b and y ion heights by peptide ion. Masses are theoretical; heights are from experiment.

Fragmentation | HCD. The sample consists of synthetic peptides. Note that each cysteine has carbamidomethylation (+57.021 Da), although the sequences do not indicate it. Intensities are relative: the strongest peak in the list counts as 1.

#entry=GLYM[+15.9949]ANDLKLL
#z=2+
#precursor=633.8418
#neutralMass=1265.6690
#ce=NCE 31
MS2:
132.102 (0.27) "y1", 171.113 (0.31) "b2", 245.186 (1.00) "y2",
334.176 (0.73) "b3", 373.281 (0.81) "y3", 467.257 (0.12) "y8^2",
481.212 (0.26) "b4", 486.365 (0.31) "y4", 511.752 (0.04) "b9^2",
548.789 (0.43) "y9^2", 552.249 (0.14) "b5", 568.294 (0.04) "b10^2",
601.392 (0.12) "y5", 666.292 (0.05) "b6", 715.435 (0.30) "y6",
781.319 (0.16) "b7", 786.472 (0.74) "y7", 894.403 (0.27) "b8",
933.507 (0.57) "y8", 1022.498 (0.14) "b9", 1096.571 (0.38) "y9",
1135.582 (0.15) "b10"

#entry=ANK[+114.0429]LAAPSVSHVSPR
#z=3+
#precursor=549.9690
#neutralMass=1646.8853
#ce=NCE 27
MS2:
175.119 (0.02) "y1", 186.087 (0.06) "b2", 272.172 (0.02) "y2",
298.169 (0.06) "y5^2", 341.685 (0.07) "y6^2", 359.204 (0.11) "y3",
391.219 (0.03) "y7^2", 428.225 (0.26) "b3", 434.735 (0.03) "y8^2",
458.272 (0.11) "y4", 483.262 (1.00) "y9^2", 483.772 (0.40) "b9^2",
518.780 (0.47) "y10^2", 541.309 (0.14) "b4", 554.299 (0.75) "y11^2",
595.331 (0.13) "y5", 595.817 (0.02) "b11^2", 610.841 (0.56) "y12^2",
612.346 (0.06) "b5", 682.363 (0.18) "y6", 683.383 (0.12) "b6",
731.910 (0.13) "y13^2", 781.432 (0.05) "y7", 867.468 (0.01) "b8",
868.464 (0.07) "y8", 965.516 (0.15) "y9", 966.537 (0.07) "b9",
1036.553 (0.03) "y10", 1107.591 (0.02) "y11"

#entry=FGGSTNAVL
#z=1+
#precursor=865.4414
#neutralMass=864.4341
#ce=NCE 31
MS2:
205.097 (0.09) "b2", 231.170 (0.11) "y2", 262.119 (0.24) "b3",
349.151 (0.14) "b4", 450.198 (0.10) "b5", 564.241 (0.22) "b6",
635.278 (1.00) "b7", 734.347 (0.31) "b8"

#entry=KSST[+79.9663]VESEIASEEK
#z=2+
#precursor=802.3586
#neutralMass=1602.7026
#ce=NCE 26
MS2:
147.113 (0.27) "y1", 216.134 (0.27) "b2", 276.155 (0.45) "y2",
303.166 (0.09) "b3", 405.198 (0.16) "y3", 484.180 (0.12) "b4",
492.230 (0.38) "y4", 563.267 (0.35) "y5", 583.249 (0.17) "b5",
676.351 (0.28) "y6", 712.291 (0.26) "b6", 805.394 (0.13) "y7",
892.426 (0.50) "y8", 928.366 (0.16) "b8", 1021.468 (1.00) "y9",
1041.450 (0.31) "b9", 1112.487 (0.21) "b10", 1120.537 (0.69) "y10",
1328.562 (0.19) "b12", 1388.583 (0.16) "y12", 1457.604 (0.12) "b13",
1475.615 (0.33) "y13"

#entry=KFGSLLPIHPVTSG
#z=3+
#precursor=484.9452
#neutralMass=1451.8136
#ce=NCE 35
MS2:
163.071 (0.87) "y2", 264.119 (0.11) "y3", 276.171 (0.10) "b2",
323.700 (0.02) "b6^2", 333.192 (0.05) "b3", 372.226 (0.04) "b7^2",
404.222 (0.04) "y8^2", 420.224 (0.11) "b4", 460.240 (0.20) "y5",
497.298 (0.43) "b9^2", 533.308 (1.00) "b5", 545.824 (0.08) "b10^2",
595.358 (0.11) "b11^2", 597.299 (0.09) "y6", 645.882 (0.03) "b12^2",
646.392 (0.36) "b6", 710.383 (0.02) "y7", 743.445 (0.03) "b7",
807.436 (0.30) "y8", 856.529 (0.28) "b8", 993.588 (0.27) "b9"

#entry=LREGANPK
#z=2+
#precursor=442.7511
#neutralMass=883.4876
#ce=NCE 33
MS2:
147.113 (0.13) "y1", 244.166 (0.42) "y2", 270.192 (0.03) "b2",
321.172 (0.03) "b6^2", 358.208 (0.01) "y3", 386.209 (0.02) "y7^2",
399.235 (0.02) "b3", 456.257 (0.03) "b4", 486.267 (0.02) "y5",
527.294 (0.18) "b5", 615.310 (0.05) "y6", 641.337 (1.00) "b6",
771.411 (0.04) "y7"

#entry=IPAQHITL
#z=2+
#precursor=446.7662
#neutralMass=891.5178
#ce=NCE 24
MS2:
132.102 (0.06) "y1", 211.144 (0.05) "b2", 233.150 (0.18) "y2",
274.153 (0.02) "b5^2", 330.695 (0.04) "b6^2", 346.234 (0.01) "y3",
381.219 (0.26) "b7^2", 390.224 (1.00) "y7^2", 483.293 (0.02) "y4",
547.299 (0.17) "b5", 611.351 (0.01) "y5", 660.383 (0.13) "b6",
682.388 (0.12) "y6", 761.430 (0.05) "b7", 779.441 (0.33) "y7"

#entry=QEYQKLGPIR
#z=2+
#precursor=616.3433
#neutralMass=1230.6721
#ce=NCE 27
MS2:
175.119 (0.29) "y1", 258.108 (0.38) "b2", 342.232 (0.05) "y6^2",
385.256 (0.17) "y3", 421.172 (0.21) "b3", 442.277 (1.00) "y4",
487.793 (0.38) "y8^2", 549.230 (0.09) "b4", 552.314 (0.18) "y9^2",
555.361 (0.64) "y5", 677.325 (0.05) "b5", 683.456 (0.55) "y6",
790.409 (0.17) "b6", 811.515 (0.36) "y7", 847.431 (0.08) "b7",
974.578 (0.61) "y8"

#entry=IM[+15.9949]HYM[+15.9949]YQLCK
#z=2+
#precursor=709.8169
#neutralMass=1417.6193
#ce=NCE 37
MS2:
147.113 (0.39) "y1", 261.127 (0.08) "b2", 307.143 (1.00) "y2",
354.646 (0.06) "b5^2", 398.186 (0.20) "b3", 420.228 (0.35) "y3",
548.286 (0.12) "y4", 561.249 (0.12) "b4", 579.757 (0.11) "y8^2",
708.284 (0.11) "b5", 711.349 (0.18) "y5", 858.385 (0.09) "y6",
999.406 (0.03) "b7", 1021.448 (0.15) "y7", 1158.507 (0.03) "y8"